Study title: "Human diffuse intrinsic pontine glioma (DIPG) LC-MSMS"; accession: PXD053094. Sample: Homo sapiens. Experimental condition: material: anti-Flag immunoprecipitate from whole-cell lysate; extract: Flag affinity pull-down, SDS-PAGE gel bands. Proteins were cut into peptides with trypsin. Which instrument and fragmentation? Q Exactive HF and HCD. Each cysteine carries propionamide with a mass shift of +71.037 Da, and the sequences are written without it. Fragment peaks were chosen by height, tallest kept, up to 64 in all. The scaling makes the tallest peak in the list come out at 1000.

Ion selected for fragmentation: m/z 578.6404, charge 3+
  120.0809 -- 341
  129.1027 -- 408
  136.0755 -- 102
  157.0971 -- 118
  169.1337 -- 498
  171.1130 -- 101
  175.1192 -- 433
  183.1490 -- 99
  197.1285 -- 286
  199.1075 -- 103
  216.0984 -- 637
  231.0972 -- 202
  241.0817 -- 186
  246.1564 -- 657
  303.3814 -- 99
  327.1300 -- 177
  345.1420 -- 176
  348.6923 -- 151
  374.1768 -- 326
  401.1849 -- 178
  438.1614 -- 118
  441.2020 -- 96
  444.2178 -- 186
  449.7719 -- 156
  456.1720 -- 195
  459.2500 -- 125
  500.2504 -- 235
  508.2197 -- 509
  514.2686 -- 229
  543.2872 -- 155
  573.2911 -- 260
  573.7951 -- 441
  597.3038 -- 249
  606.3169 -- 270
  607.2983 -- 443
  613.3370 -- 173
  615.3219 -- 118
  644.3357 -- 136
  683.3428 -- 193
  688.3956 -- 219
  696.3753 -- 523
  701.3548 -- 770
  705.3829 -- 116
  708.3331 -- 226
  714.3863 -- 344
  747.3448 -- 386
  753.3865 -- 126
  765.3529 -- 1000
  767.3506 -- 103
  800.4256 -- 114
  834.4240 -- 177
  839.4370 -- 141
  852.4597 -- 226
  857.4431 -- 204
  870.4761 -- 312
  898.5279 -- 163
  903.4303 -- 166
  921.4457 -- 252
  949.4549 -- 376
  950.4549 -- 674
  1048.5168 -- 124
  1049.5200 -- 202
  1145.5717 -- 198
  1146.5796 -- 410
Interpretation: VPTMALTVGVGTVM[+15.9949]DAR 99%
Mods: oxidation on M14 | Chemical formula: C73H128N20O24S2 | Intensity explained: 55% | Cleavages seen: 11 of 16 | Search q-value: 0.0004 | Precursor neutral mass: 1732.899 Da | Order taken from the database: V1-P2, T3-A5, T12-V13, M14-D15
Fragment annotation:
175.1192 → y1
246.1564 → y2
508.2197 → y4
708.3331 → y6
765.3529 → y7
921.4457 → y9
197.1285 → b2
500.2504 → b5
613.3370 → b6
714.3863 → b7
870.4761 → b9
444.2178 → y4-CH4SO
543.2872 → y5-CH4SO
701.3548 → y7-CH4SO
747.3448 → y7-H2O
374.1768 → y7-H2O²⁺
800.4256 → y8-CH4SO
857.4431 → y9-CH4SO
903.4303 → y9-H2O
644.3357 → y13-H2O²⁺
696.3753 → b7-H2O
852.4597 → b9-H2O
169.1337 → a2
129.1027 → int. VG-CO
157.0971 → int. VG
171.1130 → int. PT-CO
199.1075 → int. PT
401.1849 → int. PTMA
514.2686 → int. PTMAL
615.3219 → int. PTMALT